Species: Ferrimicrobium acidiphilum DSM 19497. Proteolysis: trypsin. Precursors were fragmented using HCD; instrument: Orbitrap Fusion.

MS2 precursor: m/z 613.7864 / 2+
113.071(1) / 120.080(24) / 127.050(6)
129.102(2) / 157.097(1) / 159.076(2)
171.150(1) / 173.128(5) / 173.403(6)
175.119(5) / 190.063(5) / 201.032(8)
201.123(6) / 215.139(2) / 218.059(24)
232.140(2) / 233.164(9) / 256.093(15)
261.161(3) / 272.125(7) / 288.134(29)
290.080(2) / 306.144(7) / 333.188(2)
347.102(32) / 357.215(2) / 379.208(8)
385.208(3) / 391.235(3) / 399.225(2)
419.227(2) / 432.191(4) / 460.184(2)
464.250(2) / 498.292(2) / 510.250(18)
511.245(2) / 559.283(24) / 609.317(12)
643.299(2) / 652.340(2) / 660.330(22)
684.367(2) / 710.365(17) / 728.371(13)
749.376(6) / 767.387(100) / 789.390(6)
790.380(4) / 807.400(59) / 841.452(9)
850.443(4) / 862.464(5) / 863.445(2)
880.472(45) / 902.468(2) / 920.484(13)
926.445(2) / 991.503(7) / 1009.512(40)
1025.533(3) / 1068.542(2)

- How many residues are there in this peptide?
  11 residues long.

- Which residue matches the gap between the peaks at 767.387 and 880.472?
  Observed 113.085, residue mass 113.084, matched to leucine or isoleucine (L/I).

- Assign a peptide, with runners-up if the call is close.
  1) GC[Carbamidomethyl]EIGTVMFGR - 99%

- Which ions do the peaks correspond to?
  120.080 Imm-F, 159.076 internal GT, 173.128 internal TV-CO, 175.119 y1, 190.063 a2, 201.123 internal TV, 218.059 b2, 232.140 y2, 290.080 internal C[Carbamidomethyl]E, 347.102 b3, 379.208 y3, 432.191 a4, 460.184 b4, 510.250 y4, 609.317 y5, 710.365 y6, 749.376 y7-H2O, 767.387 y7, 862.464 y8-H2O, 863.445 y8-NH3, 880.472 y8, 991.503 y9-H2O, 1009.512 y9
Likely interfering peptide: GVDILLGGNPDR, 2+, precursor 613.33. Ions: 157.097 b2, 272.125 b3, 385.208 b4, 498.292 b5, 728.371 y7, 841.452 y8